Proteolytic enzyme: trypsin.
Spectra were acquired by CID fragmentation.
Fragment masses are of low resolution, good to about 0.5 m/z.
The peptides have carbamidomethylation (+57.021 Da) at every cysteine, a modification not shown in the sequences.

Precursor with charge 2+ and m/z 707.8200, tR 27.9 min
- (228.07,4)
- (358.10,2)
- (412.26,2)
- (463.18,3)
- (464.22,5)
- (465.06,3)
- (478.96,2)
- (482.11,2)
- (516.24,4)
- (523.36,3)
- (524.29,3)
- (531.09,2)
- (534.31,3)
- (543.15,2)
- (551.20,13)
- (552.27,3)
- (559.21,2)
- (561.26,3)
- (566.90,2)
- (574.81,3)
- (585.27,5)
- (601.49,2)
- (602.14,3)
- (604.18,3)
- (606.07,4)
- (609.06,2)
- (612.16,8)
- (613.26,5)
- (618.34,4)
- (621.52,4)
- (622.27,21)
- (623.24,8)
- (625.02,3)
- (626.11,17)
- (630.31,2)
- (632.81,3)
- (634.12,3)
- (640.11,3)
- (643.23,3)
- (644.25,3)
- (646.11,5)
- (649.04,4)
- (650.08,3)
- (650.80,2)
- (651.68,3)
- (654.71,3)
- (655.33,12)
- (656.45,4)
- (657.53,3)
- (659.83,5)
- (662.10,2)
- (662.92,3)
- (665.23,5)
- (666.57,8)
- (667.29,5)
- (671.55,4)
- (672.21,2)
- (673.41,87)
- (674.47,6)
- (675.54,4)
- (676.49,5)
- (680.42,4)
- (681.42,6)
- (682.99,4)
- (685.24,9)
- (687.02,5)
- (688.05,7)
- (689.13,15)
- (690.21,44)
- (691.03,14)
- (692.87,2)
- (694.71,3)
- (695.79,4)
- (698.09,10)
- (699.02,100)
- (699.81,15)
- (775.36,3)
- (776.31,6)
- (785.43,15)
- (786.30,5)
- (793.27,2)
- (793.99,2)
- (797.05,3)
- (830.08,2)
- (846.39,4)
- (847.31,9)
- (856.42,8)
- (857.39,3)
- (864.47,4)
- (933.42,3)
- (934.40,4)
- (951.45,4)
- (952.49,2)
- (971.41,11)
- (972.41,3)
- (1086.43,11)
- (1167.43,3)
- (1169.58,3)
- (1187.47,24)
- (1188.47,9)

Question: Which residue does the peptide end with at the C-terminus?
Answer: It is lysine (K).

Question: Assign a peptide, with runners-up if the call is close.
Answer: LNTDDAYASSETK
P(correct): 0.99

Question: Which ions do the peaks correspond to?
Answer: 228.07 b2, 464.22 y4, 551.20 y5, 552.27 y5 13C, 559.21 b5, 612.16 b6-H2O, 622.27 y6, 623.24 y6 13C, 630.31 b6, 699.02 precursor-H2O++, 775.36 b7-H2O, 776.31 b7-NH3, 785.43 y7, 786.30 y7 13C, 793.27 b7, 846.39 b8-H2O, 847.31 b8-NH3, 856.42 y8, 857.39 y8 13C, 864.47 b8, 933.42 b9-H2O, 934.40 b9-NH3, 951.45 b9, 952.49 b9 13C, 971.41 y9, 972.41 y9 13C, 1086.43 y10, 1167.43 b11, 1187.47 y11, 1188.47 y11 13C

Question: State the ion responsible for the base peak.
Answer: m/z 699.02 is due to precursor-H2O++, that is, the whole peptide after loss of water.